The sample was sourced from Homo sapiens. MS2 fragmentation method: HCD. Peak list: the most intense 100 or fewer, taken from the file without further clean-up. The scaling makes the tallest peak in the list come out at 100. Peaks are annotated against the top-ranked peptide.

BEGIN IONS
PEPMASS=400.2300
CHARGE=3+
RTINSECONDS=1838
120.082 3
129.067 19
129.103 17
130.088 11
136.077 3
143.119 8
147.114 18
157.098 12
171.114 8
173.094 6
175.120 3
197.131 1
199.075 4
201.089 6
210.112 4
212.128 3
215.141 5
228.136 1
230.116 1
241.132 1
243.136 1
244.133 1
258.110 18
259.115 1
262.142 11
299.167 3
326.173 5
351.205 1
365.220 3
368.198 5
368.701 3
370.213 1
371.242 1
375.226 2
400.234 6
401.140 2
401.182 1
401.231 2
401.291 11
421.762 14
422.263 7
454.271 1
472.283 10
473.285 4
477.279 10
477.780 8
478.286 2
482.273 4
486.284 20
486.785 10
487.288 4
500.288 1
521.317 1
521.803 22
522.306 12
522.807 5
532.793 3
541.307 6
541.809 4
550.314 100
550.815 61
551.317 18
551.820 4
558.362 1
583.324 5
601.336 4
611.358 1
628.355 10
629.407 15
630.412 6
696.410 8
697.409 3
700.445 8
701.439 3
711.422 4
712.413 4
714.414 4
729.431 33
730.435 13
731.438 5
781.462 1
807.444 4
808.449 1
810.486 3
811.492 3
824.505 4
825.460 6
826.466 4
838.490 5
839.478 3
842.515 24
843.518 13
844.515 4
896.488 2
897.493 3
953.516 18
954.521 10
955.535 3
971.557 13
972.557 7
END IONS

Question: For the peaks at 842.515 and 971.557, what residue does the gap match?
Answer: That is a gap of 129.042, so it matches glutamate (E) (residue mass 129.043).

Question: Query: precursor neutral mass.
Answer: 1197.668 Da, the result of (m/z minus 1.00728) times 3.

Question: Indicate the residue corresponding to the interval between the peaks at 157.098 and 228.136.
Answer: Measured gap 71.038 versus residue mass 71.037: a match to alanine (A).

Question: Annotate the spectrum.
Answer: {"147.114": "y1", "262.142": "y2", "375.226": "y3", "472.283": "y4", "729.431": "y6", "365.220": "y6++", "842.515": "y7", "421.762": "y7++", "971.557": "y8", "486.284": "y8++", "521.803": "y9++", "550.314": "y10++", "157.098": "b2", "228.136": "b3", "130.088": "y1-NH3", "244.133": "y2-H2O", "454.271": "y4-H2O", "611.358": "y5-NH3", "711.422": "y6-H2O", "824.505": "y7-H2O", "477.279": "y8-H2O++", "541.307": "y10-H2O++", "807.444": "b8-NH3", "129.103": "a2", "400.234": "prec+++", "129.067": "int GA", "173.094": "int AE-CO", "197.131": "int LT-H2O", "201.089": "int AE", "215.141": "int LT", "243.136": "int EL", "258.110": "int GAE", "326.173": "int PLD", "371.242": "int LTR", "482.273": "int RPLD", "500.288": "int ELTR", "259.115": "int GAE isotope", "422.263": "y7++ isotope", "473.285": "y4 isotope", "477.780": "y8-H2O++ isotope", "478.286": "y8-H2O++ 2nd isotope", "486.785": "y8++ isotope", "487.288": "y8++ 2nd isotope", "522.306": "y9++ isotope", "522.807": "y9++ 2nd isotope", "541.809": "y10-H2O++ isotope", "550.815": "y10++ isotope", "551.317": "y10++ 2nd isotope", "551.820": "y10++ 3rd isotope", "730.435": "y6 isotope", "731.438": "y6 2nd isotope", "808.449": "b8-NH3 isotope", "843.518": "y7 isotope", "844.515": "y7 2nd isotope", "972.557": "y8 isotope"}

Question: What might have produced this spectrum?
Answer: VGAELTRPLDK
Probability: 90%
Could also be: nothing close